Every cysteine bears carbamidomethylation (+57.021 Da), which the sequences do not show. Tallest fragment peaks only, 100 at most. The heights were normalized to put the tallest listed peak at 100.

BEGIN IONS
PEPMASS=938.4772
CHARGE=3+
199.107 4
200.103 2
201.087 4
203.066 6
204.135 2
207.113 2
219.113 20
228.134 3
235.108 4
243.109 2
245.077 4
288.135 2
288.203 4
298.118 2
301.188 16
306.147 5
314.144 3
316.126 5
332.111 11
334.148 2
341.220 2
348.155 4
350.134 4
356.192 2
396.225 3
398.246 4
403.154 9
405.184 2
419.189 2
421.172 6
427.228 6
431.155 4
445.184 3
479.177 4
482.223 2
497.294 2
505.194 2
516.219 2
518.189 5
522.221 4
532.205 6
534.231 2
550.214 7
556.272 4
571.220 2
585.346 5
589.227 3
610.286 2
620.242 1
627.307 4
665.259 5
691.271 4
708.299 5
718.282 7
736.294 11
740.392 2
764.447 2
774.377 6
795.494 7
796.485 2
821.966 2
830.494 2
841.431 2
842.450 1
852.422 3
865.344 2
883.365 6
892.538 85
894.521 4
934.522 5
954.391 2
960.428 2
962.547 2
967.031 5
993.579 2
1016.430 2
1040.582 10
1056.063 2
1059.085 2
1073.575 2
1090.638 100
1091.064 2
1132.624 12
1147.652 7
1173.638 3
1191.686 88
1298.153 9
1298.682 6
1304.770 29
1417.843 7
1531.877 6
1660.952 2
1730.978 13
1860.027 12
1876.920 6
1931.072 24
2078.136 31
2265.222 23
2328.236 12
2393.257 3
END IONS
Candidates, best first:
1) AFSDEWFAEAQNLITPTPPIRQPGK (0.99)
Modifications: none | Molecular formula: C129H193N33O38 | Theoretical neutral mass: 2812.4184 Da | Error: -3.1 ppm | Matched intensity: 79% | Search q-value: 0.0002 | Stretches of unproven order: A1-F2, P19-I20, R21-Q22, G24-K25
Interpreted peaks: internal TP = 199.107 | internal AQ = 200.103 | internal AE = 201.087 | internal SD = 203.066 | y2 = 204.135 | internal FS-CO = 207.113 | b2 = 219.113 | internal NL = 228.134 | internal FS = 235.108 | internal QN = 243.109 | internal DE = 245.077 | b3-H2O = 288.135 | y3 = 301.188 | b3 = 306.147 | internal AQN = 314.144 | internal SDE = 332.111 | internal NLI = 341.220 | internal FAE = 348.155 | internal FSD = 350.134 | internal QNL = 356.192 | y7++ = 398.246 | b4-H2O = 403.154 | internal FAEA = 419.189 | b4 = 421.172 | internal AQNL = 427.228 | internal DEW = 431.155 | internal FSDE = 479.177 | y9++ = 497.294 | internal SDEW = 518.189 | a5 = 522.221 | b5-H2O = 532.205 | internal EWFA = 534.231 | b5 = 550.214 | y5 = 585.346 | a6 = 708.299 | b6-H2O = 718.282 | b6 = 736.294 | y7 = 795.494 | y15-NH3++ = 821.966 | y15++ = 830.494 | b7-H2O = 865.344 | b7 = 883.365 | y8 = 892.538 | b8 = 954.391 | y9 = 993.579 | y10 = 1090.638 | y20++ = 1132.624 | y11 = 1191.686 | y23++ = 1298.153 | y12 = 1304.770 | y13 = 1417.843 | y14 = 1531.877 | y16 = 1730.978 | y17 = 1860.027 | y18 = 1931.072 | y19 = 2078.136 | y21 = 2393.257

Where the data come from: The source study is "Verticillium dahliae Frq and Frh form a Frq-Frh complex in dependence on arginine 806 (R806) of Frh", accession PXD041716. The sample was taken from Verticillium dahliae JR2. Recorded for this sample: strain: JR2; material: mycelium; medium: simulated xylem medium; time: 2 days; extract: GFP pull-down eluate. Enzyme: trypsin. The measurements were made on Q Exactive HF. The peak lists were processed by MaxQuant, which moves fragments of known charge to their 1+ m/z.